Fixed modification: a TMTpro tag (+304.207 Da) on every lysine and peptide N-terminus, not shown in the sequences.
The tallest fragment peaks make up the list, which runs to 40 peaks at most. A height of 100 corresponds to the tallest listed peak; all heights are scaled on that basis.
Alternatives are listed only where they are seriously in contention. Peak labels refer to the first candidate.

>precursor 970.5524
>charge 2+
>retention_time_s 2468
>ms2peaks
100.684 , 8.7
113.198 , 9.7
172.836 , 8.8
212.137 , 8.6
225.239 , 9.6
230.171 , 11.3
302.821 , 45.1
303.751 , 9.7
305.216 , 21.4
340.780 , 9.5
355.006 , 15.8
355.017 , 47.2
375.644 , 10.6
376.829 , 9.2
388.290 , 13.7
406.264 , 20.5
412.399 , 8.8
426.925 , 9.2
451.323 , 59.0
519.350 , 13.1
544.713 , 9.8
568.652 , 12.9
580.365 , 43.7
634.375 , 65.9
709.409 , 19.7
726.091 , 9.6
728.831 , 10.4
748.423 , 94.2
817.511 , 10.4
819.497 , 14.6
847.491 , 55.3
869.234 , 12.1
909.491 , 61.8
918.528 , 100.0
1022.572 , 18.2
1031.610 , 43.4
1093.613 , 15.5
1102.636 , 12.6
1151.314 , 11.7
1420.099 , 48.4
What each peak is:
451.323 y1 +K
580.365 y2 +E
709.409 y3 +E
909.491 y5 +AE
1022.572 y6 +I
1093.613 y7 +A
406.264 b1 +T
519.350 b2 +L
634.375 b3 +D
748.423 b4 +N
847.491 b5 +V
918.528 b6 +A
1031.610 b7 +I
819.497 a5
305.216 cleaved tag
Plausible peptides:
* TLDNVAIAEEEK, probability 99%
Molecular formula: C72[13C]14H144N16[15N]4O29; Theoretical neutral mass: 1939.0759 Da; Mass error: +7.4 ppm; Protein match: (E3-independent) E2 ubiquitin-conjugating enzyme UBE2O (Ube2o, Q6ZPJ3); Location: 864-875; Measured neutral mass: 1939.090 Da

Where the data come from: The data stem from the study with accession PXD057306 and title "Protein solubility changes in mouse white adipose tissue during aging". The sample analysed here came from Mus musculus. Conditions of this sample: run type: fraction series; material: white adipose tissue; fraction: basic pH reverse phase fraction 19. The proteins underwent trypsin digestion. How were the spectra acquired? On Q Exactive HF, using HCD.